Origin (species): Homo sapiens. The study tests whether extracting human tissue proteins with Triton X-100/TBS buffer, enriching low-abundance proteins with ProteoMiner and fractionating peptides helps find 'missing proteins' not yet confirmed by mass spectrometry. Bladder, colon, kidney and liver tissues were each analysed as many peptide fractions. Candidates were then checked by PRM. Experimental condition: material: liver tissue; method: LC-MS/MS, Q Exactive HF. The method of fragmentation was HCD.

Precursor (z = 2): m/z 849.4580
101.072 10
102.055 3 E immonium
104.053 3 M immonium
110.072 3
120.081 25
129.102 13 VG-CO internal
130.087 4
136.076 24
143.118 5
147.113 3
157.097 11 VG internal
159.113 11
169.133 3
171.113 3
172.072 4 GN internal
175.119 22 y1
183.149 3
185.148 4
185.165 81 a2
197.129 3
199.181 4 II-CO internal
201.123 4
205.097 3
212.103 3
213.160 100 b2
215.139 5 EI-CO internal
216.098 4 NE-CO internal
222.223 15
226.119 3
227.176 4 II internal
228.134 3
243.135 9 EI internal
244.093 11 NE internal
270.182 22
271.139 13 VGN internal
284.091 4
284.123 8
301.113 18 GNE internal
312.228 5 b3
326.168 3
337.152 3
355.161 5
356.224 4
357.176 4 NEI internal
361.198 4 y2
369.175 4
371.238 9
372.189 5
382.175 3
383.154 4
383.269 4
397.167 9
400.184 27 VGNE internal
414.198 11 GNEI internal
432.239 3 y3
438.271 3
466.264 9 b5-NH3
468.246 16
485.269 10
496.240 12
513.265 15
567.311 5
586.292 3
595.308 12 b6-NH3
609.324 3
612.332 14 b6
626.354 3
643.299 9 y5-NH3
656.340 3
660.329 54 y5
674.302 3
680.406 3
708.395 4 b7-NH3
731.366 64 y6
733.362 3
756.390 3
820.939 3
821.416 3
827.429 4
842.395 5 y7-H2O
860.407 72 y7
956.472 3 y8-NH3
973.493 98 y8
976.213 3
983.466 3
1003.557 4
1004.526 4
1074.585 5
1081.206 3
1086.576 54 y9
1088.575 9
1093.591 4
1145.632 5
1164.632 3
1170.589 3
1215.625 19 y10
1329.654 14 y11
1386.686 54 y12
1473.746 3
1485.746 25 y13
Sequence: IVVGNEIIEAPMAWR
Chance of being right: 0.99
Error: +2.6 ppm; Observed mass: 1696.901 Da; Order not shown by the fragments: I1-V2, P11-M12